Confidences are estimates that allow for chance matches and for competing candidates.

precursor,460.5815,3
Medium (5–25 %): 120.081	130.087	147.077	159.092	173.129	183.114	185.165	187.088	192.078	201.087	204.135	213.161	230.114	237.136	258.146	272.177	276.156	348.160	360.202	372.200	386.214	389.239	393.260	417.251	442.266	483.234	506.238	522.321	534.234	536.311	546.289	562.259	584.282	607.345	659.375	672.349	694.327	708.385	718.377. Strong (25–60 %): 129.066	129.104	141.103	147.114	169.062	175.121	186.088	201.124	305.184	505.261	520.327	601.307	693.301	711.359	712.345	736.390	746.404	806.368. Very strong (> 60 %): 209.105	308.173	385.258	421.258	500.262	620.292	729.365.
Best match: AHVIVMGATNRPN
Match confidence: 0.99
Modifications: none | Formula: C58H98N20O17S | Bonds covered: 10 of 12 | Measured neutral mass: 1378.723 Da | Stretches of unproven order: A1-H2, P12-N13
Marked peaks: 230.114 -> y2 +PN, 386.214 -> y3 +R, 500.262 -> y4 +N, 601.307 -> y5 +T, 672.349 -> y6 +A, 729.365 -> y7 +G, 209.105 -> b2 +AH, 308.173 -> b3 +V, 421.258 -> b4 +I, 520.327 -> b5 +V, 708.385 -> b7 +MG, 483.234 -> y4-NH3, 584.282 -> y5-NH3, 711.359 -> y7-H2O, 712.345 -> y7-NH3, 393.260 -> a4, 372.200 -> internal TNR

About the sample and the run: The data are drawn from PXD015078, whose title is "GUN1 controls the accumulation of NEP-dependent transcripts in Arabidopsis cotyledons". Origin (species): Arabidopsis thaliana. Soluble protein extracts from 6-day-old seedlings grown on plates with or without the plastid translation inhibitor lincomycin were analysed by DDA proteomics to find chloroplast transit peptide fragments. Wild type and gun1 mutants were compared; the runs here are wild type (Col-0) only. The sample: strain: Col-0; genotype: wild type; material: seedlings (cotyledons); treatment: lincomycin; time: 6 days after sowing; extract: soluble protein fraction. The peptides result from digestion with trypsin. Data were collected on Q Exactive.